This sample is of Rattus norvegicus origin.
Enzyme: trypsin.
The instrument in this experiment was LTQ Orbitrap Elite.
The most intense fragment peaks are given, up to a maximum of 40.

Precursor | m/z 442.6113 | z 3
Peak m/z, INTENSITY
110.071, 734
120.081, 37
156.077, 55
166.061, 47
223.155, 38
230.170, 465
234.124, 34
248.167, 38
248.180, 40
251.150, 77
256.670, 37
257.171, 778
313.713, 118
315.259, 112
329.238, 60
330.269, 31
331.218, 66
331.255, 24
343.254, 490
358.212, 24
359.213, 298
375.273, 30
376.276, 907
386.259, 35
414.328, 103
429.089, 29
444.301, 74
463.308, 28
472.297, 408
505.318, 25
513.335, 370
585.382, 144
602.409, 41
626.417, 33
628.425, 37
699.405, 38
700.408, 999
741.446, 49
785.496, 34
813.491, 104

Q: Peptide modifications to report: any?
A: Yes; a TMT 6/10/11-plex tag on the N-terminus and a TMT 6/10/11-plex tag on K7.

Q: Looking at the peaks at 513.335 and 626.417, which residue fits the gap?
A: They sit 113.082 apart, and that matches leucine or isoleucine (L/I) (residue mass 113.084).

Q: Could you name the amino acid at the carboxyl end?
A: Lysine, i.e. K.

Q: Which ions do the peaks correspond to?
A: [(376.276, "y1 +K[TMT6plex]"), (513.335, "y2 +H"), (257.171, "y2 2+"), (626.417, "y3 +L"), (313.713, "y3 2+"), (741.446, "y4 +D"), (359.213, "b1 +[TMT6plex]-E"), (472.297, "b2 +L"), (585.382, "b3 +L"), (700.408, "b4 +D"), (813.491, "b5 +L"), (331.218, "a1"), (444.301, "a2"), (785.496, "a5"), (223.155, "internal-LH-CO"), (251.150, "internal-LH"), (110.071, "imm(H)"), (230.170, "tag ion")]

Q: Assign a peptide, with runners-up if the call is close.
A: [TMT6plex]-ELLDLHK[TMT6plex] (99%)

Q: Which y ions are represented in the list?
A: y1, y2, y3 and y4.